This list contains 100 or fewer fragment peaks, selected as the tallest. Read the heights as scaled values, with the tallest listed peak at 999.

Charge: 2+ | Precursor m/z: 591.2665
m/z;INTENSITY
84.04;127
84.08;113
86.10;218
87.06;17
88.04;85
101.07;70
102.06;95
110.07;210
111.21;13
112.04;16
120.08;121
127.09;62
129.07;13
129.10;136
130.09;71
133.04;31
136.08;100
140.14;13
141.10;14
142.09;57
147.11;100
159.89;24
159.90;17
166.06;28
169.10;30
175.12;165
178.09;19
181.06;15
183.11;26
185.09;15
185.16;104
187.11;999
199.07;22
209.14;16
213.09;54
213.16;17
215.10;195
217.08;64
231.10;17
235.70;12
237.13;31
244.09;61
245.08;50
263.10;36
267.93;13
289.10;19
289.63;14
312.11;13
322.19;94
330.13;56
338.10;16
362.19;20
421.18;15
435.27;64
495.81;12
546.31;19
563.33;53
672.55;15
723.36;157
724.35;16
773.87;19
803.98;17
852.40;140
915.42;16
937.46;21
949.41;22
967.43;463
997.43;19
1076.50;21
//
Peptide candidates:
* DVDEC[+57.0215]QLFR: 99%
Modified residues: carbamidomethylation on C5 | Chemical formula: C49H76N14O18S | Monoisotopic mass: 1180.5183 Da | Share of listed intensity explained: 66% | Bond coverage: 7 of 8 | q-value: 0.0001 | Taxon: Homo sapiens | Measured neutral mass: 1180.518 Da | Stretches of unproven order: D1-V2
Annotated peaks: 84.04 [E-H2O immonium], 86.10 [L/I immonium], 88.04 [a1], 101.07 [Q immonium], 102.06 [E immonium], 120.08 [F immonium], 133.04 [C(cam) immonium], 175.12 [y1], 187.11 [a2], 215.10 [b2], 217.08 [internal-DE-CO], 245.08 [internal-DE], 289.10 [internal-C[+57.0215]Q], 312.11 [b3-H2O], 322.19 [y2], 330.13 [b3], 362.19 [y5 2+], 435.27 [y3], 546.31 [y4-NH3], 563.33 [y4], 723.36 [y5], 852.40 [y6], 967.43 [y7]

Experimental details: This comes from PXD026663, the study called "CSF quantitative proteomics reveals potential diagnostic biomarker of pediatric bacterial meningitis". Taxon: Homo sapiens. Sample details: material: cerebrospinal fluid. Proteolysis was carried out with trypsin. Acquisition was done on Q Exactive. Fragment m/z values are singly charged equivalents where a charge could be assigned, and as recorded otherwise.